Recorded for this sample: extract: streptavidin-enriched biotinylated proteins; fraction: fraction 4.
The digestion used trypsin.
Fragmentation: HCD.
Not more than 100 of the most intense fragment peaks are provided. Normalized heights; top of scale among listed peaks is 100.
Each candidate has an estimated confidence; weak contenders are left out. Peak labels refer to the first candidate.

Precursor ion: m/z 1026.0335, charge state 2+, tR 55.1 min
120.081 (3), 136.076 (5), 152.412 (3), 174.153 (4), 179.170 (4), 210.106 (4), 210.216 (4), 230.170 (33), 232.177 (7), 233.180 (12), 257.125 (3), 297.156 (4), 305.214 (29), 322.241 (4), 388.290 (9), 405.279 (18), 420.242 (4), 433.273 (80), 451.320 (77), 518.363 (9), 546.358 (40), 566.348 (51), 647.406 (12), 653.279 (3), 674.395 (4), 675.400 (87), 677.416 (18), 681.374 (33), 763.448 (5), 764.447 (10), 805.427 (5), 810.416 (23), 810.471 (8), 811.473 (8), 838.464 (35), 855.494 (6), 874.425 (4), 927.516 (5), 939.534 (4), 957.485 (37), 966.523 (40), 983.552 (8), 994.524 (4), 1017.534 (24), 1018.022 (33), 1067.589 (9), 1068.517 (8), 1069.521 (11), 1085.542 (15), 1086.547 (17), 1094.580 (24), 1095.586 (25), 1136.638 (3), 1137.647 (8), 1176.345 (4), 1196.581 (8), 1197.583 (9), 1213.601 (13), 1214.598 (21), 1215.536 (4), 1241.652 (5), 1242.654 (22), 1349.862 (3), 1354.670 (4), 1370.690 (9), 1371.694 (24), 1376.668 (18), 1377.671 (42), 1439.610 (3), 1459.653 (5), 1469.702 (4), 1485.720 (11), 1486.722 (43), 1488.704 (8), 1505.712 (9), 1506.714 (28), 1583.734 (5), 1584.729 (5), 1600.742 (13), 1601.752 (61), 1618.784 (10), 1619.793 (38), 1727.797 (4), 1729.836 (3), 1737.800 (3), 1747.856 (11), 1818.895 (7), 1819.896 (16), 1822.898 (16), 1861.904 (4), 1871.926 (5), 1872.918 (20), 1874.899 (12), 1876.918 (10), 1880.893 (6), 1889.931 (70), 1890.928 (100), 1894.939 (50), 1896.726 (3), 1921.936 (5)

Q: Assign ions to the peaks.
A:
451.320: y1 +K[TMTpro]
566.348: y2 +D
681.374: y3 +D
810.416: y4 +E
957.485: y5 +F
1085.542: y6 +Q
1213.601: y7 +Q
1376.668: y8 +Y
1505.712: y9 +E
1618.784: y10 +L
433.273: b1 +[TMTpro]-Q
546.358: b2 +L
675.400: b3 +E
838.464: b4 +Y
966.523: b5 +Q
1094.580: b6 +Q
1241.652: b7 +F
1370.690: b8 +E
1485.720: b9 +D
1600.742: b10 +D
1068.517: y6-17
1196.581: y7-17
1583.734: b10-17
405.279: a1
518.363: a2
647.406: a3
810.471: a4
257.125: int(QQ)
120.081: imm. F
136.076: imm. Y
305.214: cleaved tag
811.473: a4+i
1086.547: y6+i
1095.586: b6+i
1197.583: y7-17+i
1584.729: b10-17+i

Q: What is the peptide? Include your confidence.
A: [TMTpro]-QLEYQQFEDDK[TMTpro]
Reliability: 99%
Next best: none close